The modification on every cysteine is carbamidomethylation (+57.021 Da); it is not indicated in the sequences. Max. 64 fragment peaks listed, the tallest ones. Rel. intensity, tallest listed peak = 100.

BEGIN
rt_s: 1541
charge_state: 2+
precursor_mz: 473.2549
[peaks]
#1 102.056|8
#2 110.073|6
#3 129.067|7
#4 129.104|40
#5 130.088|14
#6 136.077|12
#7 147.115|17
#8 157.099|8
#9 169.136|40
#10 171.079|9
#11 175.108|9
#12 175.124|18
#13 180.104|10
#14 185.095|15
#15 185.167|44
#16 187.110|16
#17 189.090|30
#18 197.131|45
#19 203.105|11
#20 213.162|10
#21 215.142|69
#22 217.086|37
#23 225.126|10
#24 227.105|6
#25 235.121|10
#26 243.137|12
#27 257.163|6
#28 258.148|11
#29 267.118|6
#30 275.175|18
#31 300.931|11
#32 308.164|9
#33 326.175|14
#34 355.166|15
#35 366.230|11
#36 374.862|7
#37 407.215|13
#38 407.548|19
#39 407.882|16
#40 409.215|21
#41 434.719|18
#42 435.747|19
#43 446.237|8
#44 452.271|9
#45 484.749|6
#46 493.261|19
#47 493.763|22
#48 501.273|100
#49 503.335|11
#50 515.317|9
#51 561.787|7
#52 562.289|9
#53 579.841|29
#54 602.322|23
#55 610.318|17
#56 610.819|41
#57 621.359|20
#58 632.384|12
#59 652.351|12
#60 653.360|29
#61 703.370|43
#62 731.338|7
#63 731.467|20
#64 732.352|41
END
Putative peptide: EITTPEQK
Conf.: 0.99
Close rivals: none
PTMs: none
Elemental formula: C40H68N10O16
Cleavages seen: 5 of 7
Protein match: Leucine--tRNA ligase (leuS, A0AAW9K734)
Position in protein: 268-275
Observed mass: 944.495 Da
Order not shown by the fragments: E1-I2, P5-E6
Fragment matches: [(147.12, "y1"), (275.18, "y2"), (501.27, "y4"), (602.32, "y5"), (703.37, "y6"), (243.14, "b2"), (129.10, "y1-H2O"), (130.09, "y1-NH3"), (257.16, "y2-H2O"), (258.15, "y2-NH3"), (225.13, "b2-H2O"), (326.18, "b3-H2O"), (102.06, "a1"), (215.14, "a2"), (355.17, "internal PEQ")]

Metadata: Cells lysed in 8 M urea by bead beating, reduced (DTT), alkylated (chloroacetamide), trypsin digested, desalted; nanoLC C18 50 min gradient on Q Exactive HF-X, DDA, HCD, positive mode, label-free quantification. Conditions of this sample: material: bacterial cells; medium: meat simulation medium; time: exponential growth phase. Enzymatic digestion was performed using trypsin. Peptides were fragmented with HCD and the spectra were recorded on Q Exactive HF-X.